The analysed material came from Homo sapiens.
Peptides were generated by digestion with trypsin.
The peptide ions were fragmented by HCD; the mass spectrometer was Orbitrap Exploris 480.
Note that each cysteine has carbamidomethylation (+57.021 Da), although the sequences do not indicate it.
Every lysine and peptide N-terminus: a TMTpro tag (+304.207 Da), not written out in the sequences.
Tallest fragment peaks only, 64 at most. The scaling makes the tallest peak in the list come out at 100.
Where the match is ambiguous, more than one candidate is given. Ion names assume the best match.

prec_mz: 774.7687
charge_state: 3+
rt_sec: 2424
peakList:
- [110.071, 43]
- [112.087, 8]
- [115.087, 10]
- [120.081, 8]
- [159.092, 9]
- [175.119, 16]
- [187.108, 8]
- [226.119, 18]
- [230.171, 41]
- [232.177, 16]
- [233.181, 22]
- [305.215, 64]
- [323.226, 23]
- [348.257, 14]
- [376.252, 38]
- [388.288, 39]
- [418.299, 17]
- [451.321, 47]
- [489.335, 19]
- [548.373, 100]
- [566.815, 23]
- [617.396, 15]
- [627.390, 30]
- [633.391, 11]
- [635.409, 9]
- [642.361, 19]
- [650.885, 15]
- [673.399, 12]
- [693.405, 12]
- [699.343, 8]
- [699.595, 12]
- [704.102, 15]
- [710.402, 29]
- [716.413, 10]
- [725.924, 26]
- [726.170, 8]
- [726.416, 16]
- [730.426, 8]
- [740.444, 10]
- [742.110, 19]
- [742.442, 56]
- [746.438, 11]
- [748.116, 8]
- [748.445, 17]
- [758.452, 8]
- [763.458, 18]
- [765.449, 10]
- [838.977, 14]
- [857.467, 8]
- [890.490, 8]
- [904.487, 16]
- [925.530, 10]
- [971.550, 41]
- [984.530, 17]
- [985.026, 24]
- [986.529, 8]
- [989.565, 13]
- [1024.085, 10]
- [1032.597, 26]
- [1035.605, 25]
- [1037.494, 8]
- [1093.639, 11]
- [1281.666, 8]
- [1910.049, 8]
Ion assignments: y1 451.321, y2 548.373, b1 376.252, b2 489.335, b4 633.391, b7²⁺ 627.390, y3-H3PO4 617.396, y4-H3PO4 746.438, y6-H3PO4 971.550, b11-H3PO4²⁺ 838.977, a1 348.257, precursor-H3PO4³⁺ 742.110, cleaved tag 305.215
Matches:
- AIGSTSKPQES(ph)PK, probability 0.95
PTMs: phosphorylation on S11 | Calculated monoisotopic mass: 2321.2814 Da | Backbone bonds with an ion: 6 of 12 | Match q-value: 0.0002 | Protein: DNA repair protein XRCC1 (XRCC1, P18887) | Location: 231-243 | Protein's organism: Homo sapiens | Order taken from the database: G3-S4, T5-K7, P8-S11